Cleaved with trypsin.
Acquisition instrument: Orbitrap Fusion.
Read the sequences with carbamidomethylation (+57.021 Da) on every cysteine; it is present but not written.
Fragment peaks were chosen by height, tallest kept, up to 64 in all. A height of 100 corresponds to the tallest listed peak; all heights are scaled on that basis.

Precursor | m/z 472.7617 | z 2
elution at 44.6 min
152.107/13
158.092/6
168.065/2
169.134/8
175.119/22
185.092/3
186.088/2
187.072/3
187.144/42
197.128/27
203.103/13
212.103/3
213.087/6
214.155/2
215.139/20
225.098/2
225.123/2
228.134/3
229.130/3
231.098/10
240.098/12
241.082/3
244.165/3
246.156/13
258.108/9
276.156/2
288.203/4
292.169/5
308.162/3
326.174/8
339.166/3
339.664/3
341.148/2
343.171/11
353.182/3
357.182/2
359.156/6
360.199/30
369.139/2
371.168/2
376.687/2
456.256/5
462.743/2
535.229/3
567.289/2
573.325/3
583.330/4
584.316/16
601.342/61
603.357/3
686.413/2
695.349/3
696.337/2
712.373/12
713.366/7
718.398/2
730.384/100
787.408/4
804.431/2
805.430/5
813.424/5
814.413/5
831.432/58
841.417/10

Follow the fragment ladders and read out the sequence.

At charge 2+, a precursor m/z of 472.7617 gives a neutral mass of 943.509 Da.

y-ion series, C-terminus onward, starting at 19.018 (water plus a proton):
y1 175.119: +156.101 = R
y2 246.156: +71.037 = A
y3 360.199: +114.043 = N
y5 601.342: +241.143 = possibly L/I + Q
y6 730.384: +129.042 = E
y7 831.432: +101.048 = T
Last y ion to MH+: 113.08 = L/I

Combined: LTE[241.143]NAR. These steps give only the mass of each gap. Any L could be I.

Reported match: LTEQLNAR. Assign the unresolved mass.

QL weighs 241.143, for the gap of 241.143.
Peptide mass: 943.509 Da (calculated).

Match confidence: 0.99
Fragment assignments: y1 (175.119); y2 (246.156); y3 (360.199); y5 (601.342); y6 (730.384); y7 (831.432); b2 (215.139); y1-NH3 (158.092); y2-NH3 (229.130); y3-NH3 (343.171); y4-NH3 (456.256); y5-NH3 (584.316); y6-H2O (712.373); y6-NH3 2+ (357.182); y7-H2O (813.424); y7-NH3 (814.413); b2-H2O (197.128); b3-H2O (326.174); a2 (187.144); internal NA (186.088); internal TE-CO (203.103); internal TE-H2O (213.087); internal LN (228.134); internal TE (231.098); internal EQ-H2O (240.098); internal EQ (258.108); internal TEQ-H2O (341.148); internal TEQ (359.156)